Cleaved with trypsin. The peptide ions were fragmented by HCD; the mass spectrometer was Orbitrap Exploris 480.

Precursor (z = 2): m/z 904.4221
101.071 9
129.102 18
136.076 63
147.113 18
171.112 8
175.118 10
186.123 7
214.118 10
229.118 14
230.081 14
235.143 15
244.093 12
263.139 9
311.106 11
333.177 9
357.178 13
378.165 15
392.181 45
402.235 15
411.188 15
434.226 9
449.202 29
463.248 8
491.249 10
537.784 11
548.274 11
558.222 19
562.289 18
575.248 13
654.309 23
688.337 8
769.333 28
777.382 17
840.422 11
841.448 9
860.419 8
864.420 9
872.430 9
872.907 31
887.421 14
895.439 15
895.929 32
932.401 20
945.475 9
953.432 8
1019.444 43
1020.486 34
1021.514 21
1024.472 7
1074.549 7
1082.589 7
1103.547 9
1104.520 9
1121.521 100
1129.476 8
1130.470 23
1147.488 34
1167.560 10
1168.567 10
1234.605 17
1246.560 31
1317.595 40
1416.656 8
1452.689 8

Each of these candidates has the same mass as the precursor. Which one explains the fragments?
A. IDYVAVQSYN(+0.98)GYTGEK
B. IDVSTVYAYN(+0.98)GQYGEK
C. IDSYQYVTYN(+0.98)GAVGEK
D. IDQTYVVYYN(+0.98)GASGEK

Option A: IDYVAVQSYN(+0.98)GYTGEK.

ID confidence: 99%
Peak labels: 136.076 -> Imm-Y | 392.181 -> b3 | 1019.444 -> y9 | 1317.595 -> y12 | 1147.488 -> y10 | 1246.560 -> y11 | 449.202 -> internal DYVA | 769.333 -> y7 | 1130.470 -> y10-NH3 | 654.309 -> y6 | 932.401 -> y8 | 562.289 -> b5 | 147.113 -> y1 | 129.102 -> y1-H2O | 235.143 -> internal YV-CO | 378.165 -> internal DYV | 229.118 -> b2 | 491.249 -> b4 | 101.071 -> Imm-Q | 263.139 -> internal YV | 333.177 -> y3 | 434.226 -> y4 | 1129.476 -> y10-H2O | 171.112 -> internal VA | 1416.656 -> y13